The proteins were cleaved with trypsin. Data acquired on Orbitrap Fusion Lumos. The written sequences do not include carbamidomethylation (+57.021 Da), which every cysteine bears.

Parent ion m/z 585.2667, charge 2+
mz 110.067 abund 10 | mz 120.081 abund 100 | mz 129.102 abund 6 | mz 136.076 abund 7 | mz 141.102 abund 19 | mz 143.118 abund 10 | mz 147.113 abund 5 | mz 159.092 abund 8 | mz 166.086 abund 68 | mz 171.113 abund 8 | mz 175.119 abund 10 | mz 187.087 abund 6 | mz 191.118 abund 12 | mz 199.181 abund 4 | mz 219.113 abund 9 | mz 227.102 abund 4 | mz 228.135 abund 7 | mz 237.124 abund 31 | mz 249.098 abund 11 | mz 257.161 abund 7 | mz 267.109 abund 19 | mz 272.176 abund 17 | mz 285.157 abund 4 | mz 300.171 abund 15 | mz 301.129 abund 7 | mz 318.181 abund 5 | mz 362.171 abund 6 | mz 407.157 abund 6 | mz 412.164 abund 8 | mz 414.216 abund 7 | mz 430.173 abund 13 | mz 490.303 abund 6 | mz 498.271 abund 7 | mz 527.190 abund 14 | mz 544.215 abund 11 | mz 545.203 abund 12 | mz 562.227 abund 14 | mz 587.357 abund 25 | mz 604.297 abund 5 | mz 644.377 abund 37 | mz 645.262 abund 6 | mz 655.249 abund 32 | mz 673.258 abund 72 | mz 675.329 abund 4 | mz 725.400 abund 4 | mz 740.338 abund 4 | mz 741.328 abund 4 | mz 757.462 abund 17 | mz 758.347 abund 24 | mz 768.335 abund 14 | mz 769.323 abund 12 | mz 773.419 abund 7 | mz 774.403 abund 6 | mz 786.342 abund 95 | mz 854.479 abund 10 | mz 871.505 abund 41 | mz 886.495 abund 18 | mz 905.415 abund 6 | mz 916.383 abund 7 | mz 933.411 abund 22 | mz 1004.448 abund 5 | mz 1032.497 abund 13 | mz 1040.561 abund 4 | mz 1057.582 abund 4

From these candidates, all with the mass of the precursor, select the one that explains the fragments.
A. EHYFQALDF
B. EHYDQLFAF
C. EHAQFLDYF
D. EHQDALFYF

B, i.e. EHYDQLFAF. Ion types: b and y; matched: 4 for A, 9 for B, 3 for C and 3 for D.

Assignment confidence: 99%
Ions assigned: {"166.09": "y1 +F", "237.12": "y2 +A", "267.11": "b2 +EH", "430.17": "b3 +Y", "545.20": "b4 +D", "673.26": "b5 +Q", "786.34": "b6 +L", "933.41": "b7 +F", "1004.45": "b8 +A", "219.11": "y2-H2O", "249.10": "b2-H2O", "412.16": "b3-H2O", "527.19": "b4-H2O", "655.25": "b5-H2O", "768.34": "b6-H2O", "769.32": "b6-NH3", "916.38": "b7-NH3", "645.26": "a5", "758.35": "a6", "905.42": "a7", "301.13": "HY internal", "407.16": "YDQ internal", "544.22": "HYDQ internal", "120.08": "immonium F", "136.08": "immonium Y"}